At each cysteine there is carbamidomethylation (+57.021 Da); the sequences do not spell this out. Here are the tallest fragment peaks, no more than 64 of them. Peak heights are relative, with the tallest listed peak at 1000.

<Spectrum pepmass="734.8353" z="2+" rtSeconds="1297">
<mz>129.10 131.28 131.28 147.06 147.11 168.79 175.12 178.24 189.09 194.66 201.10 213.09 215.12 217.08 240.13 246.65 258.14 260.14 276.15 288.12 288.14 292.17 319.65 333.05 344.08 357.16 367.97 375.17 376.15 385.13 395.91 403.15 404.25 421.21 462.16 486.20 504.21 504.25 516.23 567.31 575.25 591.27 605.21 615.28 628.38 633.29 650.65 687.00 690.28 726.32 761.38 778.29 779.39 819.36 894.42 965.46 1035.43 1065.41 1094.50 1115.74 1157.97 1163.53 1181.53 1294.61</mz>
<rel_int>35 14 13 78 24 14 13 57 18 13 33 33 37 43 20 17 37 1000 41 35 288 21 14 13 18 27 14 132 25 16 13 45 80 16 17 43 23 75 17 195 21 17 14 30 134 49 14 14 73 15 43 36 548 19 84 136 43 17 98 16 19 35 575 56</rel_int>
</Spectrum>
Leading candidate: [+43.0058]-MLSEADPDYKEK
How sure: moderate, 80%
Observed mass: 1467.656 Da
Assigned peaks:
a2 260.14
y10 1181.53
y6 779.39
b2 288.14
y4 567.31
y8 965.46
b3 375.17
y9 1094.50
y7 894.42
y3 404.25
a1 147.06
PDYK internal 504.25
b6 690.28
y11 1294.61
PDYKE internal 633.29
SEAD internal 403.15
y6-H2O 761.38
b4-H2O 486.20
SE internal 217.08
y2 276.15
y2-H2O 258.14
y1-H2O 129.10
SEA internal 288.12
y10-H2O 1163.53
DP internal 213.09
b3-H2O 357.16
PDY internal 376.15
y1 147.11
b4 504.21
b5 575.25
YK internal 292.17
SE-CO internal 189.09
y10++ 591.27
b9 1065.41
YKE internal 421.21
precursor-NH3++ 726.32

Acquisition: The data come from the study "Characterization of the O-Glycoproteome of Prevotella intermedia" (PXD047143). Sampled organism(s): Prevotella intermedia ATCC 25611 = DSM 20706. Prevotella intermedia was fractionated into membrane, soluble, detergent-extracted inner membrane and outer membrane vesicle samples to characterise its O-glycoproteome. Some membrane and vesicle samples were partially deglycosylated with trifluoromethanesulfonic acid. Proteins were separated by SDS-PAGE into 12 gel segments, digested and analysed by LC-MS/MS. Sample details: strain: ATCC 25611. Enzyme used for proteolysis: trypsin. Measured on Orbitrap Fusion Lumos (HCD).